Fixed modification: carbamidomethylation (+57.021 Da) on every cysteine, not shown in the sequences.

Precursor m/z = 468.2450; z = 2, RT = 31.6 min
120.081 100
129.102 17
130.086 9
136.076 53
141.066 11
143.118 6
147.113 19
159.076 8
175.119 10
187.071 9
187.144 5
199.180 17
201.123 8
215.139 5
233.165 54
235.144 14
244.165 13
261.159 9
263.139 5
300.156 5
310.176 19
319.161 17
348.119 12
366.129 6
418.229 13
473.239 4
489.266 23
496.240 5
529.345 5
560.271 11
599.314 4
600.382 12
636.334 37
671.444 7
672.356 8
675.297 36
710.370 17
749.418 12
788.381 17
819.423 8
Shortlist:
- ADIFAVGDK | likely, 80%
- ADLFVAGDK | long shot, 20%
The fragments do not clearly separate these candidates.
Neutral mass: 934.475 Da
Ions assigned (first sequence): imm F 120.08 | y1-H2O 129.10 | y1-NH3 130.09 | y1 147.11 | a2 159.08 | b2 187.07 | b3 300.16 | y3 319.16 | y4 418.23 | y5 489.27 | b6-H2O 599.31 | y6 636.33 | y7 749.42

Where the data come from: Protein digestion was performed with trypsin. Setup: Orbitrap Fusion, HCD.